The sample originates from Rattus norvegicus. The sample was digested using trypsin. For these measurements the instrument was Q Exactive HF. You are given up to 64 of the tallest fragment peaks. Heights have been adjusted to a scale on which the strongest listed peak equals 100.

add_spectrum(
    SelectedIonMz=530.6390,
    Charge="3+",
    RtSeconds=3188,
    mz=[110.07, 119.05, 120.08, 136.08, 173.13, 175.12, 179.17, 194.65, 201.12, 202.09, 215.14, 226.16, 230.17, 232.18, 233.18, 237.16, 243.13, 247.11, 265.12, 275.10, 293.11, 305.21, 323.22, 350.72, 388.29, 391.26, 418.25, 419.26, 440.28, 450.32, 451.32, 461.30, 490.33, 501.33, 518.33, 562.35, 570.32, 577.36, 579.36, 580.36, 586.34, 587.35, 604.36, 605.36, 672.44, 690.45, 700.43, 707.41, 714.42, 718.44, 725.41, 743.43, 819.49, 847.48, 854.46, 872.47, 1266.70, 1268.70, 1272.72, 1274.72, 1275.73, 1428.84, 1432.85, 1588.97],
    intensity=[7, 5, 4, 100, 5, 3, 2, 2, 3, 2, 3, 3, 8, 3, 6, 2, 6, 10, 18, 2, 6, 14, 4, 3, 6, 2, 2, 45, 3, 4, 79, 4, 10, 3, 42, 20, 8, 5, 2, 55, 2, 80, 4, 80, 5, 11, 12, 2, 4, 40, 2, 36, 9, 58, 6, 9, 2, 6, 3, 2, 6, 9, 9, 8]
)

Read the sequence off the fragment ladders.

Given a precursor m/z of 530.6390 and a charge of 3+, the neutral mass equals 1588.895 Da.

We read the y series from the C-terminus, starting from water plus a proton (19.018):
y1 451.32: +432.30 = K(+304.21)
y2 580.36: +129.04 = E
y3 743.43: +163.07 = Y
y4 872.47: +129.04 = E
Last y ion to MH+: 717.43 = a stretch of undetermined residues

b ladder from the N-terminus, baseline proton = 1.007:
b1 419.26: +418.25 = N with the terminal +304.21
b2 518.33: +99.07 = V
b3 605.36: +87.03 = S
b4 718.44: +113.08 = L/I
b5 847.48: +129.04 = E
Final b -> MH+ less water: 724.41 = a stretch of undetermined residues

We match the spectrum to [TMTpro]-NVSLEYEK[TMTpro], calculated mass 1588.896 Da. The ladders do not distinguish L from I.

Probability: 99%
Annotated peaks:
  451.32 y1
  226.16 y1++
  580.36 y2
  743.43 y3
  872.47 y4
  419.26 b1
  518.33 b2
  605.36 b3
  718.44 b4
  847.48 b5
  562.35 y2-H2O
  725.41 y3-H2O
  854.46 y4-H2O
  587.35 b3-H2O
  700.43 b4-H2O
  391.26 a1
  490.33 a2
  577.36 a3
  690.45 a4
  819.49 a5
  173.13 int. SL-CO
  201.12 int. SL
  215.14 int. LE-CO
  243.13 int. LE
  265.12 int. EY-CO
  275.10 int. EY-H2O
  293.11 int. EY
  136.08 imm Y
  305.21 cleaved tag